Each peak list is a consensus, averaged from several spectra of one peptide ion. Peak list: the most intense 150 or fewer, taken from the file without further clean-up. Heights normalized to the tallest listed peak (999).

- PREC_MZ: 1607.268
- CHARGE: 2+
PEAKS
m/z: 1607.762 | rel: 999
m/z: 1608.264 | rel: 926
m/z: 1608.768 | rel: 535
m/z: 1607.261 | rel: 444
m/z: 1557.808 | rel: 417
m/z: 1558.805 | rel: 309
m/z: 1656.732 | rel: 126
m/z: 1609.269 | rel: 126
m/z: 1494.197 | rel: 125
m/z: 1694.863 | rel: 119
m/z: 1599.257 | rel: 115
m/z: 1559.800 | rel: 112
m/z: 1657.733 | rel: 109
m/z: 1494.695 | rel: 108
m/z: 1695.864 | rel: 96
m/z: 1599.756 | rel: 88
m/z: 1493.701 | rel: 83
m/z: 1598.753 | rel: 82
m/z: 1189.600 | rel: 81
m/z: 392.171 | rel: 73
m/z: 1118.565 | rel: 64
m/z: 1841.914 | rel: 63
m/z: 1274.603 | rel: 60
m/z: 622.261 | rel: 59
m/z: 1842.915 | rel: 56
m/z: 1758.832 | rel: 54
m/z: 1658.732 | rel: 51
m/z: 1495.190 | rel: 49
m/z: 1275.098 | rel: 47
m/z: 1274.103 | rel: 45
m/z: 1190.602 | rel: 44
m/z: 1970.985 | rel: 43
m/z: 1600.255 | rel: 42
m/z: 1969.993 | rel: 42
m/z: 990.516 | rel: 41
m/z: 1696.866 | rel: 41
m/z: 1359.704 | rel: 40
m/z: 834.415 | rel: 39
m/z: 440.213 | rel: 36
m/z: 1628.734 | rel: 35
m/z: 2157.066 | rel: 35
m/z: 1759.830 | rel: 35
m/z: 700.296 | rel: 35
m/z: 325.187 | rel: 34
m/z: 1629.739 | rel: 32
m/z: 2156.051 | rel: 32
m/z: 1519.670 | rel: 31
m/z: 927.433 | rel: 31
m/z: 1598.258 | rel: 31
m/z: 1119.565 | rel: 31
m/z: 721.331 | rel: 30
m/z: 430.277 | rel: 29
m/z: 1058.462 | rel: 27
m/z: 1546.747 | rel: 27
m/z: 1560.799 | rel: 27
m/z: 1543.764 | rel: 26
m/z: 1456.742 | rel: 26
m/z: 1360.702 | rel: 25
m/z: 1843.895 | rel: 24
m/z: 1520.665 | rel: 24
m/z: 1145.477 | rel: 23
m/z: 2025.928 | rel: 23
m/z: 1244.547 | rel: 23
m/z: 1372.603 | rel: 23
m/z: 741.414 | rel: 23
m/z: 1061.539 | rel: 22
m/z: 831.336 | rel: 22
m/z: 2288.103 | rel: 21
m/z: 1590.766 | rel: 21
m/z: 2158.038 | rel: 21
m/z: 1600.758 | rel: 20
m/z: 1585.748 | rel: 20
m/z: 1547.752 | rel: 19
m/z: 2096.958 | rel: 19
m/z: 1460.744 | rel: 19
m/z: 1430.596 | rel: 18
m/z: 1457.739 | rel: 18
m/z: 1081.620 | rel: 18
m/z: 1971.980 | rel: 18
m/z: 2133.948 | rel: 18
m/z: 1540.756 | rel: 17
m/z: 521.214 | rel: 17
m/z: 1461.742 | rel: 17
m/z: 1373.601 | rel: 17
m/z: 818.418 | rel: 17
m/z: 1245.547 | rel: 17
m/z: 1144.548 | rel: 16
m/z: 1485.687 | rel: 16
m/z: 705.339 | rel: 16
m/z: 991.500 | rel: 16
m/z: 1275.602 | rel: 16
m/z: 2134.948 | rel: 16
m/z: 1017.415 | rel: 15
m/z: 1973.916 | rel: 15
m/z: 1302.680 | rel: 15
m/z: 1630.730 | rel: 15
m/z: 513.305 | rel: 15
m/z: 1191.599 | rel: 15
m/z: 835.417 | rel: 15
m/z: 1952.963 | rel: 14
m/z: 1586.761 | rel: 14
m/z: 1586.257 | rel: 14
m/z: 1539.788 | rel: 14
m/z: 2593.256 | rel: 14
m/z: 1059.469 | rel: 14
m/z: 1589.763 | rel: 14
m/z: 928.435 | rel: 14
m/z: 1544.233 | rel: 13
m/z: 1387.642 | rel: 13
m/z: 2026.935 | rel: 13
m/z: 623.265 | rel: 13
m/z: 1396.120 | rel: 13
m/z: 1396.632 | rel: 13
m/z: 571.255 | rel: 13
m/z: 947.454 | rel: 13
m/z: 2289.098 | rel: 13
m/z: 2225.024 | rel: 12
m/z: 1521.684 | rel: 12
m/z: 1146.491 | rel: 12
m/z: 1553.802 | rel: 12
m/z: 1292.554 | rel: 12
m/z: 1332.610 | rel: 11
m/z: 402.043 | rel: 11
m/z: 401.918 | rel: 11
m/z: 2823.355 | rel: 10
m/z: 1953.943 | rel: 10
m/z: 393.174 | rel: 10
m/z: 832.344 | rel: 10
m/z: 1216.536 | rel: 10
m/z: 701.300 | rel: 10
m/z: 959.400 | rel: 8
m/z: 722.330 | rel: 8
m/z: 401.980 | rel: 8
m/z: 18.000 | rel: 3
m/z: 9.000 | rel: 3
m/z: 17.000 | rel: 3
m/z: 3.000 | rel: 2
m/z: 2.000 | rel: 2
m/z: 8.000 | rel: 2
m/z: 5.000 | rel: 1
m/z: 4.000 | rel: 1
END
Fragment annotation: y3 392.171; y4 521.214; y5 622.261; y6 721.331; y7 834.415; y10 1061.539; y11 1118.565; y12 1189.600; y13 1302.680; y14 1359.704; y15 1460.744; y16 1557.808; y17 1694.863; y19 1969.993; y20 2156.051; y23²⁺ 1274.103; y27²⁺ 1493.701; b4 325.187; b9 927.433; b10 1058.462; b11 1244.547; b12 1372.603; b13 1519.670; b14 1656.732; y16-H2O 1539.788; y19-NH3 1952.963; a11 1216.536; a14 1628.734; prec-H2O²⁺ 1598.258; prec-NH3²⁺ 1598.753; prec²⁺ 1607.261; internal PVQD 440.213; internal PVQDM 571.255; internal PVQDME 700.296; y3 isotope 393.174; y5 isotope 623.265; internal PVQDME isotope 701.300; y6 isotope 722.330; y7 isotope 835.417; b9 isotope 928.435; b10 isotope 1059.469; y11 isotope 1119.565; y12 isotope 1190.602; y12 2nd isotope 1191.599; b11 isotope 1245.547; y23²⁺ isotope 1274.603; y23²⁺ 2nd isotope 1275.098; y23²⁺ 3rd isotope 1275.602; y14 isotope 1360.702; b12 isotope 1373.601; y15 isotope 1461.742; y27²⁺ isotope 1494.197; y27²⁺ 2nd isotope 1494.695; y27²⁺ 3rd isotope 1495.190; b13 isotope 1520.665; b13 2nd isotope 1521.684; y16 isotope 1558.805; y16 2nd isotope 1559.800; y16 3rd isotope 1560.799; prec-NH3²⁺ isotope 1599.257; prec-NH3²⁺ 2nd isotope 1599.756; prec-NH3²⁺ 3rd isotope 1600.255; prec²⁺ isotope 1607.762; prec²⁺ 2nd isotope 1608.264; prec²⁺ 3rd isotope 1608.768; a14 isotope 1629.739; a14 2nd isotope 1630.730; b14 isotope 1657.733; b14 2nd isotope 1658.732; y17 isotope 1695.864; y17 2nd isotope 1696.866; y19-NH3 isotope 1953.943; y19 isotope 1970.985; y19 2nd isotope 1971.980; y20 isotope 2157.066; y20 2nd isotope 2158.038
Possible identities:
1. AGVPVQDMEMWQFHPTGIAGAGVLVTEGC[Carbamidomethyl]R (high)
Modified residues: carbamidomethylation on C29 | Bond coverage: 20 of 29 | Source protein: Succinate dehydrogenase flavoprotein subunit (sdhA, P0AC41) | Position in protein: 229-258 | Protein's organism: Escherichia coli

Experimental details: Species of origin: Escherichia coli. Peptides were fragmented with HCD.